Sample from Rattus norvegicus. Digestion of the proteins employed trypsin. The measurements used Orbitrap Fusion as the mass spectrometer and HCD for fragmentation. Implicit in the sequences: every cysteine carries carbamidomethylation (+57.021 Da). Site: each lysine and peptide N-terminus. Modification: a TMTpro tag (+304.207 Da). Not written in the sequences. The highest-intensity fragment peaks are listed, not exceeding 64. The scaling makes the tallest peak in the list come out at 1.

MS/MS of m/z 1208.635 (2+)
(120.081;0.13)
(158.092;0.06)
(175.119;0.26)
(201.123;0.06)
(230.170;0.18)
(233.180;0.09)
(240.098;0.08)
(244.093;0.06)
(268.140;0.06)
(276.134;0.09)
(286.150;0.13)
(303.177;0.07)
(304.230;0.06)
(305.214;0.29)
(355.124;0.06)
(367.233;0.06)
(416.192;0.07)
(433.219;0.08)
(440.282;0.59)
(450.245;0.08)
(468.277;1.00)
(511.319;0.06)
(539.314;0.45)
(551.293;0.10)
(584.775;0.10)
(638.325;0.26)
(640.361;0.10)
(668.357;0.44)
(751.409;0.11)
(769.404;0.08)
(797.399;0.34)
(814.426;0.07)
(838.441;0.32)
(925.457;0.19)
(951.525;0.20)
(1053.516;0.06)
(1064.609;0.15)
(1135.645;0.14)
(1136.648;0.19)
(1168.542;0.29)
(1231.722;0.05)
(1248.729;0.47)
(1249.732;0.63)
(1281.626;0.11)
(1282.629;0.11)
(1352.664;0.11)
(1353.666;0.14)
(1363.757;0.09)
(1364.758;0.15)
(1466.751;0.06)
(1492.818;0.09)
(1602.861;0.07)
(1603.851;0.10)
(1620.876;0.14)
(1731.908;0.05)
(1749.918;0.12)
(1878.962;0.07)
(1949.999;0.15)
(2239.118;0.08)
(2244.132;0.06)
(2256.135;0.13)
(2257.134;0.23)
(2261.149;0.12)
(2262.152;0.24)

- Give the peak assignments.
  y(1)+ (175.12), y(2)+ (303.18), y(3)+ (450.25), y(4)+ (551.29), y(5)+ (638.33), y(6)+ (751.41), y(7)+ (838.44), y(8)+ (951.53), y(9)+ (1064.61), y(10)+ (1135.65), y(11)+ (1248.73), y(12)+ (1363.76), b(1)+ (468.28), b(2)+ (539.31), b(3)+ (668.36), b(4)+ (797.40), b(5)+ (925.46), b(6)+ (1053.52), b(7)+ (1168.54), b(8)+ (1281.63), b(9)+ (1352.66), y(1)-NH3+ (158.09), y(2)-NH3+ (286.15), y(3)-NH3+ (433.22), b(15)-NH3+ (1950.00), a(1)+ (440.28), a(2)+ (511.32), a(3)+ (640.36), a(4)+ (769.40), int. LS (201.12), int. QD (244.09), int. FQ (276.13), immonium F (120.08), whole tag (305.21), y(10)+ isotope (1136.65), y(11)+ isotope (1249.73), b(8)+ isotope (1282.63), b(9)+ isotope (1353.67)

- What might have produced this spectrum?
  1. YAEEQQDLALLSISTFQR (prob. 99%)

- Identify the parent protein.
  AP-3 complex subunit beta (Ap3b2, A0ABK0LE23), residues 143 to 160; number of other genes with the same peptide: 2.

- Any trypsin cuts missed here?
  Count: 0.

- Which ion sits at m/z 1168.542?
  m/z 1168.542: b(7)+, the first 7 residues (YAEEQQD), charge 1+.